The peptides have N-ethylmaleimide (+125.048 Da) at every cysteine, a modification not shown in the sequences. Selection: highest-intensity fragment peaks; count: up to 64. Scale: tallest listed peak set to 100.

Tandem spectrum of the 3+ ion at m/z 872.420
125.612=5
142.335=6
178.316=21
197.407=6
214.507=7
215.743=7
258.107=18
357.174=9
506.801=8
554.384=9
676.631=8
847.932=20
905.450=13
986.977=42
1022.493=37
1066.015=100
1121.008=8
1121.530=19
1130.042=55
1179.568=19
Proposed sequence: AGEVQSAYDNLRPAPDMAISPEQR
ID confidence: probable, 90%
Elemental formula: C110H175N33O39S
Calculated monoisotopic mass: 2614.2446 Da
Share of listed intensity explained: 80%
Cleavages seen: 7 of 23
Taxon: Rhodotorula toruloides
Precursor neutral mass: 2614.238 Da
Specificity: one end was not made by the enzyme
Residues whose order the peaks leave open: A1-E3, N10-R24
What each peak is:
- y15²⁺, 847.932
- y16²⁺ +D, 905.450
- y17²⁺ +Y, 986.977
- y18²⁺ +A, 1022.493
- y19²⁺ +S, 1066.015
- y20²⁺ +Q, 1130.042
- y21²⁺ +V, 1179.568
- b3 +AGE, 258.107
- b4 +V, 357.174
- y20-NH3²⁺, 1121.530

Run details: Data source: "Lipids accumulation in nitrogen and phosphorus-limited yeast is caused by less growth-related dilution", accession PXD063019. Species listed for the study: Yarrowia lipolytica and Rhodotorula toruloides. Conditions of this sample: strain: IFO0880; material: cells; method: label-free data-dependent acquisition, Orbitrap Fusion Lumos. Digestion enzyme: trypsin. MS2 fragmentation method: HCD.